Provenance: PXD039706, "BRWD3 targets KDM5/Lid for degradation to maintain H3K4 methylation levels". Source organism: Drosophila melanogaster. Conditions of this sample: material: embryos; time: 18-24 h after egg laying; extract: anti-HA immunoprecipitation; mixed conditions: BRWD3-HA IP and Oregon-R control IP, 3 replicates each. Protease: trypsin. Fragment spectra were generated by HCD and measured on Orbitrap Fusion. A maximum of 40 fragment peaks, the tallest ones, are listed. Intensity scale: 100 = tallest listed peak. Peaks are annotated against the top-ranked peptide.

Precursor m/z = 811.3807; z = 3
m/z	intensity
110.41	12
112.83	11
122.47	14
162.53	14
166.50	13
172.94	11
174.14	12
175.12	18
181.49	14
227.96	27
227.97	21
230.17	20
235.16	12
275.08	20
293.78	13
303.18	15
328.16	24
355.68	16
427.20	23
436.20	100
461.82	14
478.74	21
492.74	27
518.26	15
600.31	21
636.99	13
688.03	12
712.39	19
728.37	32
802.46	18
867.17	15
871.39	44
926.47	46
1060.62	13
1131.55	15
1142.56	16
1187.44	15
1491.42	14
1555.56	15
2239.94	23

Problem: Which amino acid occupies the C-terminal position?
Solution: R = arginine.

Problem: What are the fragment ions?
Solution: y1 (175.12), whole tag (230.17), internal C(cam)N (275.08), y3 (303.18), b3²⁺ (328.16), y8-H2O²⁺ (355.68), b5-H2O²⁺ (427.20), b5²⁺ (436.20), b6²⁺ (492.74), b2 (518.26), y6 (600.31), y8 (728.37), b5 (871.39), y10 (926.47), b7 (1131.55)

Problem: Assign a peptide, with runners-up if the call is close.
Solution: (tmt)-C(cam)QHTDLFC(cam)NTPTGAPAEGAR (prob. 99%)

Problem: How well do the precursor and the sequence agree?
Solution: Taking 811.3810 as the calculated m/z, the error equals -0.4 ppm.

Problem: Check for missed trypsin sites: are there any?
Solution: No missed sites.

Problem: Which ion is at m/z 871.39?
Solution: The peak at m/z 871.39 is assigned to b5, which represents the first 5 residues (CQHTD), charge 1+.